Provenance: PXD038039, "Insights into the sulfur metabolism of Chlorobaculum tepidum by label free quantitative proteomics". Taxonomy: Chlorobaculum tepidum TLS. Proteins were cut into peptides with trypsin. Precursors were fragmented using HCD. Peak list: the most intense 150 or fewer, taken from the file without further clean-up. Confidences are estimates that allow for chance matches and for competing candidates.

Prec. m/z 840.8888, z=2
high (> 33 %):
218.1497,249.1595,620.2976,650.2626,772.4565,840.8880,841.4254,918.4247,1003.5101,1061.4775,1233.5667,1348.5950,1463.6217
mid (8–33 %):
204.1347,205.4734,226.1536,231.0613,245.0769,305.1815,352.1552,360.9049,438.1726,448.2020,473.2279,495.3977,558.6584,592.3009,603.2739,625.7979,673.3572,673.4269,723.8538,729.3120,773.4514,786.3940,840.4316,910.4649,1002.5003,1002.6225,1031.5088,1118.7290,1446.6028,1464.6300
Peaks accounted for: 218.1497 y2+ +AK, 448.2020 y4+ +DD, 650.2626 y6+ +SD, 1061.4775 y11+, 473.2279 b4+, 620.2976 b5+ +F, 918.4247 b9+, 1031.5088 b10+ +I, 1233.5667 b12+ +SD, 1348.5950 b13+ +D, 1463.6217 b14+ +D, 603.2739 b5-NH3+, 1446.6028 b14-NH3+, 592.3009 a5+, 1003.5101 a10+, 840.8880 parent++, 231.0613 internal DD, 1464.6300 b14+ iso1
Sequence: RMQGFPGSGISDDDAK (strong, 90%)
Modifications: none; Elemental formula: C69H109N21O26S; Calculated monoisotopic mass: 1679.7573 Da; Mass error: +3.4 ppm; Matched intensity: 58%; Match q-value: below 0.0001; Precursor neutral mass: 1679.763 Da